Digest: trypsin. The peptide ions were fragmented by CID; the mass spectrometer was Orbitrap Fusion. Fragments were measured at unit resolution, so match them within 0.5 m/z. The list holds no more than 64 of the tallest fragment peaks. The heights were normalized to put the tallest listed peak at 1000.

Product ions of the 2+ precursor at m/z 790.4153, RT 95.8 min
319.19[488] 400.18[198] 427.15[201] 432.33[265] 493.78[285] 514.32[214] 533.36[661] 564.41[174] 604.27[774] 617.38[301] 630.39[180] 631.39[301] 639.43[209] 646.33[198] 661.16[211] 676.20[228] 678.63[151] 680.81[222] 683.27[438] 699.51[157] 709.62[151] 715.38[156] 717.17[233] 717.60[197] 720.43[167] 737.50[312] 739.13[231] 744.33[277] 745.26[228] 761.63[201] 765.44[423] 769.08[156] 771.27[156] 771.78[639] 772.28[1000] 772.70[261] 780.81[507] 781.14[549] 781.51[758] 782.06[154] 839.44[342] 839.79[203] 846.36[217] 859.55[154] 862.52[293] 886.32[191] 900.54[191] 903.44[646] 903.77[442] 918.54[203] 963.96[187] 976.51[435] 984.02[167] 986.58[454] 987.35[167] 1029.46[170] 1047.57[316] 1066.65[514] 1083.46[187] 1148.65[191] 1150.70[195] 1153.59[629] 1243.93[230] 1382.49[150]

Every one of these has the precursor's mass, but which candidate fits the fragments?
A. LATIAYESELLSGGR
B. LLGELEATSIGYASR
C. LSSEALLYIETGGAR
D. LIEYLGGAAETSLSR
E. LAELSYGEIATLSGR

Option E. The counts of b and y ions that match are 0 for A, 0 for B, 0 for C, 0 for D and 14 for E.

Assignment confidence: 0.99
Fragment ions: 319.19 y3, 427.15 b4, 432.33 y4, 514.32 b5, 533.36 y5, 604.27 y6, 781.51 p-H2O++, 846.36 y8, 903.44 y9, 976.51 b9, 1029.46 b10-H2O, 1047.57 b10, 1066.65 y10, 1148.65 b11, 1153.59 y11